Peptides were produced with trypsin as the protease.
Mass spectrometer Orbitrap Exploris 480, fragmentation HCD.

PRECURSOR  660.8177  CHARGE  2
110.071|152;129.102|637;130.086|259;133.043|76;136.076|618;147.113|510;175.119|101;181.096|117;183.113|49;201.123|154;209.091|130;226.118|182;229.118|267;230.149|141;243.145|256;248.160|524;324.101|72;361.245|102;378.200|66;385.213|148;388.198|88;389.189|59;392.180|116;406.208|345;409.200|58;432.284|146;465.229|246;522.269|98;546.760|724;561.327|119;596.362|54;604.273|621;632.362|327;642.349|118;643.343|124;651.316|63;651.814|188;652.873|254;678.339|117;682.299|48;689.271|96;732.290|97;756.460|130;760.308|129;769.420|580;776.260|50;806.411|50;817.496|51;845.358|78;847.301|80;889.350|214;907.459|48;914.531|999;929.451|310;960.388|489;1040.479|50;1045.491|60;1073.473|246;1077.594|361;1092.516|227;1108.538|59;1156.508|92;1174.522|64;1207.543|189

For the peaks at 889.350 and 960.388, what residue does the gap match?
The difference is 71.038, which corresponds to alanine (A), residue mass 71.037.

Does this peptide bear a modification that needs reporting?
Yep: carbamidomethylation on C4.

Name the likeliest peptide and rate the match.
IDYC(cam)HAEALTK
Posterior probability: 99%

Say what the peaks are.
m/z 147.113: y1
m/z 248.160: y2
m/z 361.245: y3
m/z 432.284: y4
m/z 561.327: y5
m/z 632.362: y6
m/z 769.420: y7
m/z 385.213: y7^2
m/z 929.451: y8
m/z 465.229: y8^2
m/z 1092.516: y9
m/z 546.760: y9^2
m/z 1207.543: y10
m/z 604.273: y10^2
m/z 229.118: b2
m/z 392.180: b3
m/z 689.271: b5
m/z 760.308: b6
m/z 889.350: b7
m/z 960.388: b8
m/z 1073.473: b9
m/z 1174.522: b10
m/z 129.102: y1-H2O
m/z 130.086: y1-NH3
m/z 230.149: y2-H2O
m/z 1156.508: b10-H2O
m/z 201.123: a2
m/z 651.814: precursor-H2O^2
m/z 324.101: int YC(cam)
m/z 110.071: H immonium
m/z 133.043: C(cam) immonium
m/z 136.076: Y immonium

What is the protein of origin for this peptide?
Small ribosomal subunit protein uS3 (rpsC, Q8A482, Bacteroides thetaiotaomicron), residues 181 to 191 (shared; other genes: 2).

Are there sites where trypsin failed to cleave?
Missed cleavages: none.

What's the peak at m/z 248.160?
Assignment for m/z 248.160: y2, i.e. the last 2 residues (TK), charge 1+.

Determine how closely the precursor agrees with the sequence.
The m/z calculates to 660.8163, so the error is +2.2 ppm.